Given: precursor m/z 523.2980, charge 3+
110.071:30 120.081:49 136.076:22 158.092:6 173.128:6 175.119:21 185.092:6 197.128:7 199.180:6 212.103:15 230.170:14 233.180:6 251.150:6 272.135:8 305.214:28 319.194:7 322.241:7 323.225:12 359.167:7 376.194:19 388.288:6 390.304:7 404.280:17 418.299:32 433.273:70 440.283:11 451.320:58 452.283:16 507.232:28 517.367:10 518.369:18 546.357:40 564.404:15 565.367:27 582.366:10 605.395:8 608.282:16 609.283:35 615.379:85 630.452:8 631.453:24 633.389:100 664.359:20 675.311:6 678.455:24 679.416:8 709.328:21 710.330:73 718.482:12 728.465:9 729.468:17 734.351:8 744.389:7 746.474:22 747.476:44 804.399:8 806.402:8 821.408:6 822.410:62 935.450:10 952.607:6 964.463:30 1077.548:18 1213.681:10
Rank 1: (tmtpro)-QLSLLTTMSNR
Assignment confidence: 99%
Modifications: a TMTpro tag on the N-terminus
Matched intensity: 42%
Cleavages seen: 9 of 10
Protein: Vitamin D-binding protein (Gc, A0A8I5ZW66)
Protein positions: 202-212
Species: Rattus norvegicus
Residues whose order the peaks leave open: S9-N10
Peak identities: y1-NH3 = 158.092; y1 = 175.119; y2-NH3 = 272.135; whole tag = 305.214; y3-NH3 = 359.167; y3 = 376.194; b1 = 433.273; y4 = 507.232; b2 = 546.357; a3 = 605.395; y5 = 608.282; b3-H2O = 615.379; b3 = 633.389; y6 = 709.328; a4 = 718.482; b4-H2O = 728.465; b4 = 746.474; y7-H2O = 804.399; y7 = 822.410

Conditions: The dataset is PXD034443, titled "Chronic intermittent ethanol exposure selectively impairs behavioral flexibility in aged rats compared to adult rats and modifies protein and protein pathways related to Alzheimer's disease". Species: Rattus norvegicus. Sample conditions: material: hippocampus; time: young adult (8 weeks old at start); tmt mix: ethanol gavage and water gavage rats; fraction: 16. Digest: trypsin. Instrument = Q Exactive HF.